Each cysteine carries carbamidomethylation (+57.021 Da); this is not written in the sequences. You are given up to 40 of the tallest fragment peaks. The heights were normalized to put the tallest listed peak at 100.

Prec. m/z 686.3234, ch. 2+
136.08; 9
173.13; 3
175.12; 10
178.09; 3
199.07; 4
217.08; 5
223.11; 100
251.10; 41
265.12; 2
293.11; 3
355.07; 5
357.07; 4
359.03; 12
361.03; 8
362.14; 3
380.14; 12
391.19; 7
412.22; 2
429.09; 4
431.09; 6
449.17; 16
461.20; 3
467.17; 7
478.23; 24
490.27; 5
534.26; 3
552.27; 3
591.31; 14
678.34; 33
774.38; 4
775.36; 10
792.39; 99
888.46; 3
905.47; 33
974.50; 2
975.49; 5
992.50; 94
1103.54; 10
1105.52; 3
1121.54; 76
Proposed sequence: SYESINSLSSER
Match confidence: firm
Also possible: n/a
Modified residues: none; Molecular formula: C56H90N16O24; Theoretical neutral mass: 1370.6314 Da; Error: +0.6 ppm; Explained intensity: 90%; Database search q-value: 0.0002; Observed mass: 1370.632 Da
Peak labels:
136.08 → immonium Y
175.12 → y1
199.07 → internal ES-H2O
217.08 → internal ES
223.11 → a2
251.10 → b2
265.12 → internal YE-CO
293.11 → internal YE
362.14 → b3-H2O
380.14 → b3
391.19 → y3
449.17 → b4-H2O
461.20 → y4-NH3
467.17 → b4
478.23 → y4
552.27 → y10-H2O^2+
591.31 → y5
678.34 → y6
774.38 → y7-H2O
775.36 → y7-NH3
792.39 → y7
905.47 → y8
992.50 → y9
1103.54 → y10-H2O
1121.54 → y10

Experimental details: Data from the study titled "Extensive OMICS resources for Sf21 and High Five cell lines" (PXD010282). Species in the dataset: Spodoptera frugiperda and Trichoplusia ni. Sample details: strain: High Five; material: cells; extract: tryptic peptides, high pH reversed-phase prefractionated; method: MaxQuant Andromeda peak list, HCD FTMS. Digested with trypsin. Fragment peaks have been charge-reduced to 1+ wherever their charge could be determined.